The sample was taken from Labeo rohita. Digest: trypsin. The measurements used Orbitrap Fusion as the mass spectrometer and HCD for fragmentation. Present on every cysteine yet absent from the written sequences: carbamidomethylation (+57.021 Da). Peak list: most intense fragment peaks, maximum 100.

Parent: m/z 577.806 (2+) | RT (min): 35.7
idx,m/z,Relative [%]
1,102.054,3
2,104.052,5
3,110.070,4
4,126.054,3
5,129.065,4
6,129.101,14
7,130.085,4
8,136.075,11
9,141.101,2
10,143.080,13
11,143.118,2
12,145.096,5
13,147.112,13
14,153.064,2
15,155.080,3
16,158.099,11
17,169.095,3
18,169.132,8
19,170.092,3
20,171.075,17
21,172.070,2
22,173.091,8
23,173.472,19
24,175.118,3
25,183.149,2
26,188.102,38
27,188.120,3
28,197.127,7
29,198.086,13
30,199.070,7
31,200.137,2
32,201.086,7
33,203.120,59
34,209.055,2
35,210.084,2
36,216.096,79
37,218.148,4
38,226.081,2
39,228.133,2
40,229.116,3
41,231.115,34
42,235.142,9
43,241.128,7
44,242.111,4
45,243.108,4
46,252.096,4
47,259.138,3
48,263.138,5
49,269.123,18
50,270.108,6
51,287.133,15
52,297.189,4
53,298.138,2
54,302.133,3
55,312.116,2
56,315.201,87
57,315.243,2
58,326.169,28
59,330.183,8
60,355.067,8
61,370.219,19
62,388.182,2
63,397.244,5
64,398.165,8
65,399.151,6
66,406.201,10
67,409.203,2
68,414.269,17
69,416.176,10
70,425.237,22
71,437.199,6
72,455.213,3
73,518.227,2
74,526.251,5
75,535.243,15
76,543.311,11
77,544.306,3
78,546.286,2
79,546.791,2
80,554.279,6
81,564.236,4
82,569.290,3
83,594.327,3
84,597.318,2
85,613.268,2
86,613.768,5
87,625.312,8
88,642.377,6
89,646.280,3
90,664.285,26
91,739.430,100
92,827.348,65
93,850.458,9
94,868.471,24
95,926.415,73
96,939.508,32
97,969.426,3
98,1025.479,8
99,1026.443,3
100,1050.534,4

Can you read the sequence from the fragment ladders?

The uncharged mass of the precursor at m/z 577.806 (2+) is 1153.597 Da.

Series: y; read from: C-terminus; start: water plus a proton (19.018):
y1 147.112: +128.094 = K
y2 218.148: +71.036 = A
y3 315.201: +97.053 = P
y4 414.269: +99.068 = V
y5 543.311: +129.042 = E
y6 642.377: +99.066 = V
y7 739.430: +97.053 = P
y8 868.471: +129.041 = E
y9 939.508: +71.037 = A
From the final y ion to the full peptide (MH+): 215.10 = possibly N + T, or Q + S (order not shown)

The b series goes from the N-terminus, and its starting value is a proton (1.007):
b2 216.096: +215.089 = possibly N + T, or Q + S (order not shown)
b3 287.133: +71.037 = A
b4 416.176: +129.043 = E

Reading, N- to C-terminus: <215.089>AEPVEVPAK (unresolved stretches are given as masses).

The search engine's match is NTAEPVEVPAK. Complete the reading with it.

NT accounts for the 215.089 gap (calc. 215.091).
Calculated mass 1153.598 Da; observed 1153.597 Da.

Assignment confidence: 99%
Assigned peaks: immonium E at 102.054, y1-H2O at 129.101, y1-NH3 at 130.085, int PA-CO at 141.101, int TA-CO at 145.096, y1 at 147.112, int TA-H2O at 155.080, int PA at 169.095, int PV-CO at 169.132, int TA at 173.091, a2 at 188.102, int PV at 197.127, b2-H2O at 198.086, b2-NH3 at 199.070, y2-H2O at 200.137, int AE at 201.086, b2 at 216.096, y2 at 218.148, int VE at 229.116, a3 at 259.138, b3-H2O at 269.123, b3-NH3 at 270.108, b3 at 287.133, y3-H2O at 297.189, int AEP at 298.138, int TAE at 302.133, y3 at 315.201, int EPV at 326.169, y7(2+) at 370.219, a4 at 388.182, y4-NH3 at 397.244, b4-H2O at 398.165, b4-NH3 at 399.151, y4 at 414.269, b4 at 416.176, int PVEV at 425.237, int EPVE at 455.213, y5 at 543.311, precursor-NH3(2+) at 569.290, y6 at 642.377, y7 at 739.430, y8-H2O at 850.458, y8 at 868.471, y9 at 939.508